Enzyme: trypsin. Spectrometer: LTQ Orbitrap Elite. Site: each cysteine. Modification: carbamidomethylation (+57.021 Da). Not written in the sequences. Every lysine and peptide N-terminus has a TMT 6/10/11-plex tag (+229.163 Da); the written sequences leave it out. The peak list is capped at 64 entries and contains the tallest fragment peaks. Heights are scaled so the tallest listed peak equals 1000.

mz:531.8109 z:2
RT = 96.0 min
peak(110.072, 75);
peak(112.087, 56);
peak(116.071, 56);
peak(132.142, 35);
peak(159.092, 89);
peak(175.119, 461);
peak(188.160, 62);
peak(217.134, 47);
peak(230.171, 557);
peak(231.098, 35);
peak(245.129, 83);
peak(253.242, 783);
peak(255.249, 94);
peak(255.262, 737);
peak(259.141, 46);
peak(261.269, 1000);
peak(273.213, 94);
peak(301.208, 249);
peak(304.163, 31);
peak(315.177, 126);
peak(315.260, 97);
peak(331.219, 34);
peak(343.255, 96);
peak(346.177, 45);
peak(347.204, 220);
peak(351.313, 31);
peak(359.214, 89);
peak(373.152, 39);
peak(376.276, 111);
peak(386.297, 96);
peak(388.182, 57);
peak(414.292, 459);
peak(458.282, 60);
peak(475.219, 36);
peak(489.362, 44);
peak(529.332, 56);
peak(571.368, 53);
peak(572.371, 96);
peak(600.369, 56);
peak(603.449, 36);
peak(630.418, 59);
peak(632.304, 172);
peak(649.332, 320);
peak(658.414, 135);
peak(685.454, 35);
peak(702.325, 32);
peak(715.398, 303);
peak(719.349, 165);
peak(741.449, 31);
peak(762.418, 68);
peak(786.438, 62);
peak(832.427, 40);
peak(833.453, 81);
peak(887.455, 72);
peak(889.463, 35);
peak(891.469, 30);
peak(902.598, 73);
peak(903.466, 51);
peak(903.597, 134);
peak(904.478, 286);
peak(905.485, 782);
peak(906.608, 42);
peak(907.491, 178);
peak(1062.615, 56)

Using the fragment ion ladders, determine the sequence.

The precursor's neutral mass is 1061.607 Da, given m/z 531.8109 and charge 2+.

From a start of water plus a proton (19.018), the y ions read from the C-terminal end:
y1 175.119: +156.101 = R
y2 304.163: +129.044 = E
y ion 649.332: +345.169 = residues left unassigned
y ion 762.418: +113.086 = L/I
Final y -> MH+: 300.20 = A with the terminal +229.16

Take a proton (1.007) as the start and read the b series from the N-terminus:
b1 301.208: +300.201 = A with the terminal +229.16
b2 414.292: +113.084 = L/I
b4 658.414: +244.122 = a gap, perhaps F + P, or L/I + M
End of the b ladder to MH+ - H2O: 386.19 = residues left unassigned

From b 658.414, y 304.163 and the neutral mass: 101.04 = T

That gives AL[244.122 Da]TER; these steps do not settle the rest. L is written for L/I.

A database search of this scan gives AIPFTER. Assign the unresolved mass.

244.122 = PF (calculated 244.121)
Total: 1061.607 Da calculated, 1061.607 Da from the precursor.

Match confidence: 0.95
Peak labels: imm. R-NH3 at 112.09, y1+ at 175.12, tag ion at 230.17, a1+ at 273.21, b1+ at 301.21, y2+ at 304.16, int(PFT) at 346.18, a2+ at 386.30, y3-NH3+ at 388.18, b2+ at 414.29, int(PFTE) at 475.22, a4+ at 630.42, y5-NH3+ at 632.30, y5+ at 649.33, b4+ at 658.41, b5-H2O+ at 741.45, y6+ at 762.42, precursor+ at 1062.62